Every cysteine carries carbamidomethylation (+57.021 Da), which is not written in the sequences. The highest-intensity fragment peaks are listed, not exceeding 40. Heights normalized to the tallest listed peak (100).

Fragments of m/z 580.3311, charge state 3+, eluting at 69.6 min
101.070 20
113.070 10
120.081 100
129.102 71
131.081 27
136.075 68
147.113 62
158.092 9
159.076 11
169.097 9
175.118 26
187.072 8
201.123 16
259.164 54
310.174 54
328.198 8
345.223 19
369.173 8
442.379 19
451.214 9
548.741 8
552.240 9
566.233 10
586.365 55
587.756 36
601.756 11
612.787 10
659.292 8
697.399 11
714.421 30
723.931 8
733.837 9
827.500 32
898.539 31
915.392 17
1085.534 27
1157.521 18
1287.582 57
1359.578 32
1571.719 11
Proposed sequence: EGISVQNIALQGALGLR (90%)
Intensity explained: 26%
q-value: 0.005
Measured neutral mass: 1737.971 Da
Residues the ladder does not order: E1-G2, I3-I8, G12-L14, G15-L16
Assigned peaks: 101.070 Imm-Q | 158.092 y1-NH3 | 159.076 a2 | 175.118 y1 | 187.072 b2 | 328.198 y3-NH3 | 345.223 y3 | 369.173 b4-H2O | 586.365 y6 | 697.399 y7-NH3 | 714.421 y7 | 827.500 y8 | 898.539 y9

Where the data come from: Sample details: material: cell pellet. Protein cleavage by trypsin. MS instrument: Q Exactive.